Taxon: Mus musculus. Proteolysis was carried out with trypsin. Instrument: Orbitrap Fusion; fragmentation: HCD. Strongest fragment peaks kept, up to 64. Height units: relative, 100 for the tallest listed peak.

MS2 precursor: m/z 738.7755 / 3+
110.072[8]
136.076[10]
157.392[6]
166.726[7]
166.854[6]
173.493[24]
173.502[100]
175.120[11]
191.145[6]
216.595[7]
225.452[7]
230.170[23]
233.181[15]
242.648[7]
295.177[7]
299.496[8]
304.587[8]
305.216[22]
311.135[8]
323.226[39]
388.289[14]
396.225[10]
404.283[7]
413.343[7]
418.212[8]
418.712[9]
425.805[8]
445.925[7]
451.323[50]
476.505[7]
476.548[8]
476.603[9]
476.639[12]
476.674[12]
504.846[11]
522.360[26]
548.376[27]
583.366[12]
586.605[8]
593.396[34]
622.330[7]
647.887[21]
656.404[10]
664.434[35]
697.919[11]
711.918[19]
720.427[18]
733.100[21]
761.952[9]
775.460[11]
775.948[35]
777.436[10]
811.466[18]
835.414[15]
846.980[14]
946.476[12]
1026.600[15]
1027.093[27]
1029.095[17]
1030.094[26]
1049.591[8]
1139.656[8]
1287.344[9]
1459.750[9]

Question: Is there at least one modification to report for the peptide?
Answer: Affirmative: a TMTpro tag on the N-terminus, a TMTpro tag on K1 and a TMTpro tag on K11.

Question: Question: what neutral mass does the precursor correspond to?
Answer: By the relation M = (m/z − 1.00728) × 3, M is 2213.305 Da.

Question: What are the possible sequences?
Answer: [TMTpro]-K[TMTpro]LWEEQQAAAK[TMTpro]
Est. probability: 99%

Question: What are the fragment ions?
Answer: 451.323 = y1 | 775.948 = b7^2 | 664.434 = y4 | 593.396 = y3 | 522.360 = y2 | 305.216 = intact tag | 647.887 = b5^2 | 733.100 = parent-NH3^3 | 711.918 = b6^2 | 811.466 = b8^2 | 846.980 = b9^2 | 583.366 = b4^2 | 775.460 = y5-NH3 | 425.805 = b2^2 | 1049.591 = y7